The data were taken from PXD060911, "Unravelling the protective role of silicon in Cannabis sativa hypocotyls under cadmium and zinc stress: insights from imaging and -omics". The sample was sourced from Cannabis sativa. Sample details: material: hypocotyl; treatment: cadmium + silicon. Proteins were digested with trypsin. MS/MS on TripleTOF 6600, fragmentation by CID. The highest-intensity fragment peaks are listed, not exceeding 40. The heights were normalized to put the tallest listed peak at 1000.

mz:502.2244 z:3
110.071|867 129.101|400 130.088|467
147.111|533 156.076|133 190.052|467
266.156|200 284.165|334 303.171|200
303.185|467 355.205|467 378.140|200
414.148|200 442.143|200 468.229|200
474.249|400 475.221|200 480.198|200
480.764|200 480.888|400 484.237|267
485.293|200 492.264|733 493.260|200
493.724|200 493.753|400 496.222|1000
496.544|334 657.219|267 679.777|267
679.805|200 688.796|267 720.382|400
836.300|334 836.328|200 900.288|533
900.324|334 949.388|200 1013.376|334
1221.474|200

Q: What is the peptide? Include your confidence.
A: [Acetyl]-M[Oxidation]DHQSQDIHAHK
Match confidence: high, 99%

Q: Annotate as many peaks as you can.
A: H immonium 110.07, y1-H2O 129.10, y1-NH3 130.09, y1 147.11, b1 190.05, y2 284.17, y5++ 303.19, y3 355.21, b3-CH4SO 378.14, a3 414.15, b3 442.14, y8++ 468.23, p-CH4SO+++ 480.89, y4 492.26, p-H2O+++ 496.22, p-NH3+++ 496.54, b5 657.22, b11++ 679.78, y6 720.38, b7 900.32, b8 1013.38, b10 1221.47

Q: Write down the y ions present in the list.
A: y1, y2, y3, y4, y5, y6 and y8.

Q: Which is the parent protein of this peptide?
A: Low-temperature-induced 65 kDa protein (LOC115716021, A0A803R2Q3), residues 1 to 12; it is shared, with other genes numbering 5.

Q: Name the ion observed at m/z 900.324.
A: Identity of m/z 900.324: b7 - the first 7 residues (MDHQSQD), charge 1+.